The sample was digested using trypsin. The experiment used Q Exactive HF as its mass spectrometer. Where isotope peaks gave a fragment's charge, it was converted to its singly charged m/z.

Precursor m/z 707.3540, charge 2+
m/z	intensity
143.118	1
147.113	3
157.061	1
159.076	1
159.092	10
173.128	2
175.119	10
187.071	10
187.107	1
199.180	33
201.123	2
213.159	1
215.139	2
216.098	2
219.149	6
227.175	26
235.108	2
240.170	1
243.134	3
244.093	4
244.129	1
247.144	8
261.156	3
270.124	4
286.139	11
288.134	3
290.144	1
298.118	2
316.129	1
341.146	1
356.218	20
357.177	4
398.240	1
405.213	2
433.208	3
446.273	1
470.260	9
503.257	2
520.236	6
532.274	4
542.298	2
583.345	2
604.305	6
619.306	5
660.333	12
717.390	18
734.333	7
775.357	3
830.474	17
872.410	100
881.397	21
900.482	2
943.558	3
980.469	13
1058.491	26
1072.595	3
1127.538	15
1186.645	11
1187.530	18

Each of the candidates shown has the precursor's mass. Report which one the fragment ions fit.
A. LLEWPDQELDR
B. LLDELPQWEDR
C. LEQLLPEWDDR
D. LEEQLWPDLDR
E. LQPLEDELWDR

A = LLEWPDQELDR.

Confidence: 99%
Fragment matches: 175.12 [y1], 290.14 [y2], 532.27 [y4], 660.33 [y5], 775.36 [y6], 872.41 [y7], 1058.49 [y8], 1187.53 [y9], 227.18 [b2], 356.22 [b3], 542.30 [b4], 199.18 [a2], 215.14 [internal LE-CO], 216.10 [internal DQ-CO], 243.13 [internal LE], 244.09 [internal DQ], 288.13 [internal EW-CO], 298.12 [internal EW-H2O], 316.13 [internal EW], 341.15 [internal PDQ], 159.09 [imm. W]